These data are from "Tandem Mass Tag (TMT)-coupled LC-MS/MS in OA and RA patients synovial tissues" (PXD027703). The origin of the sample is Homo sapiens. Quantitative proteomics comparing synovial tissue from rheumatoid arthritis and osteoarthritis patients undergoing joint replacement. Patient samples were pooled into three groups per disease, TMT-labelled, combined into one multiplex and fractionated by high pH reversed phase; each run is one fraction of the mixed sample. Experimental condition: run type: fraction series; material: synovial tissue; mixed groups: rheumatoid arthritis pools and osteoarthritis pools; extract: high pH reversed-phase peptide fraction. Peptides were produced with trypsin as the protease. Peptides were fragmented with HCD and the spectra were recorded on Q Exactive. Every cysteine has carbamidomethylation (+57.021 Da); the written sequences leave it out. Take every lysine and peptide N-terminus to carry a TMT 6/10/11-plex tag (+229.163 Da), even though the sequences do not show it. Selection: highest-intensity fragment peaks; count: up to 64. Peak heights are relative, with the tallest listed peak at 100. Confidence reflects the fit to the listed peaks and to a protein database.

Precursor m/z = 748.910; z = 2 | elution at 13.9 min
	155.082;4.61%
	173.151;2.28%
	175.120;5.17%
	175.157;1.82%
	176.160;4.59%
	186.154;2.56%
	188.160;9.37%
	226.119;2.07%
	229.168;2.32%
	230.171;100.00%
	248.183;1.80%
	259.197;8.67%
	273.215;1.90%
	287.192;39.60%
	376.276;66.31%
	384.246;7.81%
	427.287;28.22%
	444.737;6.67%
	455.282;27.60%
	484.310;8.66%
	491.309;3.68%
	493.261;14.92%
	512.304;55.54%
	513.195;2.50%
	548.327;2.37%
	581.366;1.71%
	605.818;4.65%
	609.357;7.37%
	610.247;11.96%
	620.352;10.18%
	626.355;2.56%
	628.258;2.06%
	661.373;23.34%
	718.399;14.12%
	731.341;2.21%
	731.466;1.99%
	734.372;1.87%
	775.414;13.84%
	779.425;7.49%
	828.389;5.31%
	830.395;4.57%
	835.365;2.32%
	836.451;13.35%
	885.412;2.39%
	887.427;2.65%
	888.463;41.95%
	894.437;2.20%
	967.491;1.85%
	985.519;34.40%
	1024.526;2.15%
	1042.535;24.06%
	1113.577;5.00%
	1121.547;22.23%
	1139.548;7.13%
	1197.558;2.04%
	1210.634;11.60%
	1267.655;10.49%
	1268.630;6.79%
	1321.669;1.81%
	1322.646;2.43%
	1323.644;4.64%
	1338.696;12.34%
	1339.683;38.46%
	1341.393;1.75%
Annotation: 376.276: y1, 491.309: y2, 548.327: y3, 661.373: y4, 718.399: y5, 775.414: y6, 888.463: y7, 444.737: y7^2+, 985.519: y8, 493.261: y8^2+, 1042.535: y9, 1113.577: y10, 1210.634: y11, 605.818: y11^2+, 287.192: b1, 384.246: b2, 455.282: b3, 512.304: b4, 609.357: b5, 779.425: b7, 836.451: b8, 1121.547: b11, 1024.526: y9-H2O, 259.197: a1, 427.287: a3, 484.310: a4, 581.366: a5, 155.082: GP internal, 226.119: PAG internal, 513.195: P(ox)GGP(ox)GD internal, 230.171: cleaved tag
Suggested sequence: GPAGPP(ox)GGP(ox)GDK 0.90
Theoretical neutral mass: 1495.8037 Da | Share of listed intensity explained: 78% | Cleavages seen: 11 of 11 | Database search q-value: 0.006 | Observed mass: 1495.805 Da